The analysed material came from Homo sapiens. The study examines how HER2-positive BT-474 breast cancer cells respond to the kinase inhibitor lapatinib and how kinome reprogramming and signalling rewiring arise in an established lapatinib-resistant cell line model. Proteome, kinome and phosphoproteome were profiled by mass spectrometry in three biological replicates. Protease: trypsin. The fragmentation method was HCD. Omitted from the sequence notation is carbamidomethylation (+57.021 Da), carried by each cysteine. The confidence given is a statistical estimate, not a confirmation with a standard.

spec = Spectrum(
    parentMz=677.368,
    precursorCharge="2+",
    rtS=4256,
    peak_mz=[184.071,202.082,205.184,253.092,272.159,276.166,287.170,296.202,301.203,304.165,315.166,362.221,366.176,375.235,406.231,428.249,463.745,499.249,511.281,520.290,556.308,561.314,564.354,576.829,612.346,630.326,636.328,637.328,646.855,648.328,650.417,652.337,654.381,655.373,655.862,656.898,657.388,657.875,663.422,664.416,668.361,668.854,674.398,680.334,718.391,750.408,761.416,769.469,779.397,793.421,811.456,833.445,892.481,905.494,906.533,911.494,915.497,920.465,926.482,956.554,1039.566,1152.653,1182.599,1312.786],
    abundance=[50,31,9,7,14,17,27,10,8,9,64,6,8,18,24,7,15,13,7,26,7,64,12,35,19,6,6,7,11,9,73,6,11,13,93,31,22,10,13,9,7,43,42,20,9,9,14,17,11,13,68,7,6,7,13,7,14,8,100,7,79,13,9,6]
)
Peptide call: (+43.01)-SALLDHIWVTR
Estimated probability: 99%
Mods: carbamylation on the N-terminus | Molecular formula: C61H96N18O17 | Calculated mass: 1352.7201 Da | Intensity explained: 60% | Backbone bonds with an ion: 9 of 10 | Observed mass: 1352.721 Da
Labelled peaks: 184.07 [b2-H2O], 202.08 [b2], 253.09 [int DH], 276.17 [y2], 287.17 [a3], 315.17 [b3], 366.18 [int LDH], 375.24 [y3], 406.23 [y6(2+)], 428.25 [b4], 463.75 [y7(2+)], 511.28 [y8-H2O(2+)], 520.29 [y8(2+)], 561.31 [y4], 576.83 [y9(2+)], 612.35 [y10(2+)], 652.34 [a6], 668.36 [precursor-H2O(2+)], 668.85 [precursor-NH3(2+)], 674.40 [y5], 680.33 [b6], 793.42 [b7], 811.46 [y6], 926.48 [y7], 1039.57 [y8], 1152.65 [y9]